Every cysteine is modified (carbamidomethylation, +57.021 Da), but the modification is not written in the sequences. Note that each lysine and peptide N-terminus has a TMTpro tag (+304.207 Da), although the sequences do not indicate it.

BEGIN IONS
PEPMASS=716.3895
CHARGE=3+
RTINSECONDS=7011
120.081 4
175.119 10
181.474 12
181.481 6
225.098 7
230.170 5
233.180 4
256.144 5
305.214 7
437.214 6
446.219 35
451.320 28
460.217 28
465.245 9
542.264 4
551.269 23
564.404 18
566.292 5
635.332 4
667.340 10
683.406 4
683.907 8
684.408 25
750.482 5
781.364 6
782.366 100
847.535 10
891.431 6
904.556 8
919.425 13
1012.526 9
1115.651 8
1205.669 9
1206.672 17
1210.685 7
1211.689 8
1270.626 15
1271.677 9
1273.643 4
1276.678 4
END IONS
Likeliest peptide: CTTDHIS(-18.01)AAGPWLK, probable, 90%
Mods: dehydration on S7
Precursor error: -1.1 ppm
Bond coverage: 12 of 13
Neutral mass: 2146.147 Da
Residues whose order the peaks leave open: none
Annotated peaks:
y1: 451.320
y2: 564.404
y3: 750.482
y4: 847.535
y5: 904.556
y8: 1115.651
y10++: 683.406
b1: 465.245
b2: 566.292
b3: 667.340
b4: 782.366
b5: 919.425
b5++: 460.217
b7++: 551.269
b7-H2O++: 542.264
a5: 891.431
tag ion: 305.214

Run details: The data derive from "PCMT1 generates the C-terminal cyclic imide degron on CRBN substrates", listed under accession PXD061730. Species listed for the study: Homo sapiens and Mus musculus. Conditions of this sample: run type: fraction series; material: hippocampus; tmt channels: wild type and Crbn knockout mice (4 each); fraction: 7. The protease here was trypsin. These are HCD spectra acquired on Orbitrap Eclipse.